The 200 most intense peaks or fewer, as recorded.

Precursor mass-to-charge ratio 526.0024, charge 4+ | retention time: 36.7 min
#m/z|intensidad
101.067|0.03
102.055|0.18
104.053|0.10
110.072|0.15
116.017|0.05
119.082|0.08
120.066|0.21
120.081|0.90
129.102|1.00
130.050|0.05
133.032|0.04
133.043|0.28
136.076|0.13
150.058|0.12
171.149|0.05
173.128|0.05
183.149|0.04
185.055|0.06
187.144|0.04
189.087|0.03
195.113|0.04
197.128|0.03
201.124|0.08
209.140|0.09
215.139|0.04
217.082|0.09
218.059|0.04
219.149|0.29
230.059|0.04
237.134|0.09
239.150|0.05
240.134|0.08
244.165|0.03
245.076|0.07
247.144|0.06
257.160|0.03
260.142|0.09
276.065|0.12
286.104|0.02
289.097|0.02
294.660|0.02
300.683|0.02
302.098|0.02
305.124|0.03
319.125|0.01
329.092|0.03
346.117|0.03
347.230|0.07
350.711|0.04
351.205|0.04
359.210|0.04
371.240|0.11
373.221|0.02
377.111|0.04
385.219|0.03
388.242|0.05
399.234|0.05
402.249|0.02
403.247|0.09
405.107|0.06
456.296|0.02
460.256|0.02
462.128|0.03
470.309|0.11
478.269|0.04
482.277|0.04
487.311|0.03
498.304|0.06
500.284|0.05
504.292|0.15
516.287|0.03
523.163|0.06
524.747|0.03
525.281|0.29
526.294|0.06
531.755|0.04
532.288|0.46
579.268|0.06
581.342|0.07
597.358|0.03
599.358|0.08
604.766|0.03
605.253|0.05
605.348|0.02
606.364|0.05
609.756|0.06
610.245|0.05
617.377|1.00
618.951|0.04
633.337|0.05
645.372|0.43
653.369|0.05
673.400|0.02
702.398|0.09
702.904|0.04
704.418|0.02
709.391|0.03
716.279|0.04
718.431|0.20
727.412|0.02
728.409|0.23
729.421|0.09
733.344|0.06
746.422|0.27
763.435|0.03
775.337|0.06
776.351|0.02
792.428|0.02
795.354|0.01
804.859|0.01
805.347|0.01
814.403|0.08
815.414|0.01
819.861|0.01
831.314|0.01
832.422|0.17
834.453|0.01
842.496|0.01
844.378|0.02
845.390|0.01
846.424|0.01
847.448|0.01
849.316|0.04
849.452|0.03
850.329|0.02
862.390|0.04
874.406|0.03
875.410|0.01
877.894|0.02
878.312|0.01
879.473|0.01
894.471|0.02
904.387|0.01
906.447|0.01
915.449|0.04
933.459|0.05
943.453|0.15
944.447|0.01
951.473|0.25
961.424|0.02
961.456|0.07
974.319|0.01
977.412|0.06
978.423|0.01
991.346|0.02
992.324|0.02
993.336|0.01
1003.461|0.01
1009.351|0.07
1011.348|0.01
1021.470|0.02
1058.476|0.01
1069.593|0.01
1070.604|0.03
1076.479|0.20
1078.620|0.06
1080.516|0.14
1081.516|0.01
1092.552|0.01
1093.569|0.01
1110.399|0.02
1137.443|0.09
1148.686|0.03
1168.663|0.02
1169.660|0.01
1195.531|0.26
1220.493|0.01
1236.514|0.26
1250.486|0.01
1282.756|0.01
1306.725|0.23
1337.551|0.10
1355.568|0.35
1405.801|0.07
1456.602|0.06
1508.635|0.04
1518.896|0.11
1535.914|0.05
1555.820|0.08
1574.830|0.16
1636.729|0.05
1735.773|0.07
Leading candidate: FVREITC(cam)DEGC(cam)QKMKVT (very high, 99%)
Mods: carbamidomethylation on C7 and carbamidomethylation on C11
Chemical formula: C87H145N25O29S3
Theoretical neutral mass: 2099.9802 Da
Precursor error: +0.1 ppm
Intensity explained: 46%
Backbone bonds with an ion: 13 of 16
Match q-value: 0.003
Neutral mass: 2099.980 Da
Annotation: a5 = 617.377, imm(F) = 120.081, b4 = 532.288, b5 = 645.372, y11 = 1355.568, a2 = 219.149, imm(C(cam)) = 133.043, b6 = 746.422, y10 = 1195.531, y8 = 951.473, b6-H2O = 728.409, y1 = 120.066, y1-H2O = 102.055, a4 = 504.292, y9 = 1080.516, y11-H2O = 1337.551, imm(M) = 104.053, b3 = 403.247, y2-H2O = 201.124, y3 = 347.230, b2 = 247.144, int(C(cam)DE) = 405.107, int(VREI) = 498.304, y12 = 1456.602, y8-H2O = 933.459, int(REI) = 399.234, y5 = 606.364, int(REIT) = 500.284, y15(3+) = 618.951, y4 = 478.269, y9-H2O(2+) = 531.755, int(TC(cam)D) = 377.111, int(MKV) = 359.210, int(VRE) = 385.219, int(GC(cam)Q) = 346.117, int(C(cam)DEG) = 462.128, b8 = 1021.470, y4-H2O = 460.256, int(DEG) = 302.098, y13-H2O(2+) = 776.351, b14(2+) = 877.894, y7 = 894.471, b8-H2O = 1003.461, b7 = 906.447, y9 M+1 = 1081.516

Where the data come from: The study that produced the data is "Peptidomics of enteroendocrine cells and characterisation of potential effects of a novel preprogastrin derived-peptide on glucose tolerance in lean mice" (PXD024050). Taxonomy: Mus musculus. No digest: the peptides were measured without adding a protease. The instrument used was Q Exactive.